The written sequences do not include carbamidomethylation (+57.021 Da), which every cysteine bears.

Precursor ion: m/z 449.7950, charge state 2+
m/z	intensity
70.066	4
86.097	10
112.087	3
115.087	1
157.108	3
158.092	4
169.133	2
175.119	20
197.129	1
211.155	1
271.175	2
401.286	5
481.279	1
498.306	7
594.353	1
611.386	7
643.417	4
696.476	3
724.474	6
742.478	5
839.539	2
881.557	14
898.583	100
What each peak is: y1 +R = 175.119, y3 +LL = 401.286, y5 +IE = 643.417, y6 +V = 742.478, b4 = 498.306, b5 +L = 611.386, b6 +L = 724.474, y1-H2O = 157.108, y1-NH3 = 158.092, y2-NH3 = 271.175, b4-NH3 = 481.279, b5-NH3 = 594.353, a6 = 696.476, precursor = 898.583, imm L/I = 86.097, imm R-NH3 = 112.087
Suggested sequence: RVIELLR (0.99)
Modified residues: none
Elemental formula: C40H75N13O10
Calculated mass: 897.5760 Da
Matched intensity: 87%
Bond coverage: 5 of 6
Measured neutral mass: 897.575 Da

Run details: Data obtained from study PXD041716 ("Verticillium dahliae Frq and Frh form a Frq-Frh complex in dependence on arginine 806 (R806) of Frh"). The sample material stems from Verticillium dahliae JR2. Recorded for this sample: strain: JR2; material: mycelium; medium: simulated xylem medium; time: 2 days; extract: GFP pull-down eluate. The proteins were cleaved with trypsin. Spectra from Q Exactive HF. Processing: isotope clusters collapsed and converted to charge 1; other peaks left as measured.